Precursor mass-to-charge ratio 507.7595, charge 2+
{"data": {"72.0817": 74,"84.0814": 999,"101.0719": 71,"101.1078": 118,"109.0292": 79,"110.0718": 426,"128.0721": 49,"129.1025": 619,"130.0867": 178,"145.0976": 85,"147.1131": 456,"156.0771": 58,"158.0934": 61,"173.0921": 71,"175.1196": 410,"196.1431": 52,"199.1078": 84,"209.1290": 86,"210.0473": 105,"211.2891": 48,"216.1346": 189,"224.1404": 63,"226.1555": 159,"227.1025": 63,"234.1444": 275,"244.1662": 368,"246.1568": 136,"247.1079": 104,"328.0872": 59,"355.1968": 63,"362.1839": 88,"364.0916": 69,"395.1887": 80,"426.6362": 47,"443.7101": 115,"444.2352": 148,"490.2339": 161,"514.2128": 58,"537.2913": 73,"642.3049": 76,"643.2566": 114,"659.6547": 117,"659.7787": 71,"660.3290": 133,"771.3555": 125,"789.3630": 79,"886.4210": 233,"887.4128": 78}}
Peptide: KPETGEEPK (99%)
Modifications: none | Chemical formula: C43H71N11O17 | Calculated monoisotopic mass: 1013.5029 Da
Peak assignments:
y1 147.1131
y2 244.1662
y6 660.3290
y7 789.3630
y7^2 395.1887
y8 886.4210
y8^2 443.7101
b2 226.1555
b3 355.1968
b6 642.3049
b7 771.3555
y1-H2O 129.1025
y1-NH3 130.0867
b2-NH3 209.1290
a1 101.1078
int(PETGE) 514.2128
int(PETGEE) 643.2566
imm K-NH3 84.0814

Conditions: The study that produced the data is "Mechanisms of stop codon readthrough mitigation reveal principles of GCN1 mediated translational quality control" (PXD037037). Species in the dataset: Caenorhabditis elegans and Homo sapiens. Protease for the digest: trypsin. The fragmentation method was HCD, and the measurements were made on Q Exactive HF.